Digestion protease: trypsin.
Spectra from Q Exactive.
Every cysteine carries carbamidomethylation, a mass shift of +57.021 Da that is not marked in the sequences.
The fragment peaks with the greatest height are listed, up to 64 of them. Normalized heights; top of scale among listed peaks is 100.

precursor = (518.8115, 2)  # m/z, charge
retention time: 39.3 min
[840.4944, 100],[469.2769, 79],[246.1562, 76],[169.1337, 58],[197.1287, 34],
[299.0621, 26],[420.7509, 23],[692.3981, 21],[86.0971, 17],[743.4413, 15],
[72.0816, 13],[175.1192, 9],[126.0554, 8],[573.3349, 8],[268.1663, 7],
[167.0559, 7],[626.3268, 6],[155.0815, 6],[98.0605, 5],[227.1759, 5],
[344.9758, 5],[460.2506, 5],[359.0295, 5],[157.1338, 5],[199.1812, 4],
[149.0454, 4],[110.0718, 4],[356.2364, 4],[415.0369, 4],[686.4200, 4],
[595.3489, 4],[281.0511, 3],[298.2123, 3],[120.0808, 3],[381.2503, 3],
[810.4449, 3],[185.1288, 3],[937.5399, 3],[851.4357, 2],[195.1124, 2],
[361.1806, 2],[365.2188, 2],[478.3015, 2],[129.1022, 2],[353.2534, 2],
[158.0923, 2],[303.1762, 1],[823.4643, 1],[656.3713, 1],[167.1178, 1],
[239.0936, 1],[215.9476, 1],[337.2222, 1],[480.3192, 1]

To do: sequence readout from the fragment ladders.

Precursor m/z 518.8115 at 2+ works out to 1035.608 Da neutral mass.

y series, read from the C-terminus, starting from water plus a proton (19.018):
y1 175.1192: +156.1014 = R
y2 246.1562: +71.0370 = A
y3 361.1806: +115.0244 = D
y4 460.2506: +99.0700 = V
y5 573.3349: +113.0843 = L/I
y6 686.4200: +113.0851 = L/I
y7 743.4413: +57.0213 = G
y8 840.4944: +97.0531 = P
y9 937.5399: +97.0455 = P
Step from the final y ion to the whole peptide (MH+): 99.08 = V

Result: VPPGLIVDAR, 1035.608 Da (calculated). The ladders do not distinguish L from I.

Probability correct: 99%
Explained peaks: 840.49 [y8], 469.28 [y9++], 246.16 [y2], 169.13 [a2], 197.13 [b2], 420.75 [y8++], 86.10 [immonium L/I], 743.44 [y7], 72.08 [immonium V], 175.12 [y1], 573.33 [y5], 268.17 [internal PGL], 155.08 [internal PG], 227.18 [internal LI], 460.25 [y4], 199.18 [internal LI-CO], 686.42 [y6], 595.35 [internal PGLIVD], 381.25 [internal PGLI], 937.54 [y9], 195.11 [internal PP], 361.18 [y3], 365.22 [internal PPGL], 478.30 [internal PPGLI], 158.09 [y1-NH3], 823.46 [y8-NH3], 167.12 [internal PP-CO], 480.32 [internal PGLIV]